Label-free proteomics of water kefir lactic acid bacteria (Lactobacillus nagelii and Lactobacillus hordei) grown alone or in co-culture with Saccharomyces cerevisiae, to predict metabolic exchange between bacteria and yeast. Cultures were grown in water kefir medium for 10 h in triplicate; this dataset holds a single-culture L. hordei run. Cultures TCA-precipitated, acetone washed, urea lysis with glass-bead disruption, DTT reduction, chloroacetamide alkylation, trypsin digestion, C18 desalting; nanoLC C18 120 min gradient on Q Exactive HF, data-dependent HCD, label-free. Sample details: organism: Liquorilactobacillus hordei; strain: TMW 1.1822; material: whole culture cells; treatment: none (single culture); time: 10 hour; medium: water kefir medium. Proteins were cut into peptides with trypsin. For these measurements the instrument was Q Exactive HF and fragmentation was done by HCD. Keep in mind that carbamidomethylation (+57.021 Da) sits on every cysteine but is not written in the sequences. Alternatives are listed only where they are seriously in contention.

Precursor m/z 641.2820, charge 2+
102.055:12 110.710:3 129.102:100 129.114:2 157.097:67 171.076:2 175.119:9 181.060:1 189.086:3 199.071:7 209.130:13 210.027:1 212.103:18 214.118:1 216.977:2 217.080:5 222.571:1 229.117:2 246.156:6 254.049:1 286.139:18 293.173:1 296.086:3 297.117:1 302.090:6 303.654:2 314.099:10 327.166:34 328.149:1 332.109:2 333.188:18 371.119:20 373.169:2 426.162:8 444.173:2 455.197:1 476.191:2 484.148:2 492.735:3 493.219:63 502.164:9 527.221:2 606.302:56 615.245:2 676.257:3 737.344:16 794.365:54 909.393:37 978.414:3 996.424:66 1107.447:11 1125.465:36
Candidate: GVESDGMICSAR (confidence 99%)
Mods: only the fixed ones | Intensity explained: 81% | Cleavages seen: 10 of 11 | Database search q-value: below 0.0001 | Protein: tRNA-binding protein (BSQ49_07950, A0A3S6QQ02) | Position in protein: 162-173 | Species: Liquorilactobacillus hordei | Observed mass: 1280.549 Da | Residues the ladder does not order: G1-V2
What each peak is: immonium E (102.055), a2 (129.102), immonium R (129.114), b2 (157.097), y1 (175.119), internal ES-CO (189.086), internal ES-H2O (199.071), internal ES (217.080), internal VE (229.117), y2 (246.156), b3 (286.139), internal ESD-H2O (314.099), internal ESD (332.109), y3 (333.188), b4 (373.169), y8++ (455.197), y4-NH3 (476.191), y4 (493.219), y5 (606.302), b7 (676.257), y6 (737.344), y7 (794.365), y8 (909.393), y9-H2O (978.414), y9 (996.424), b11 (1107.447), y10 (1125.465)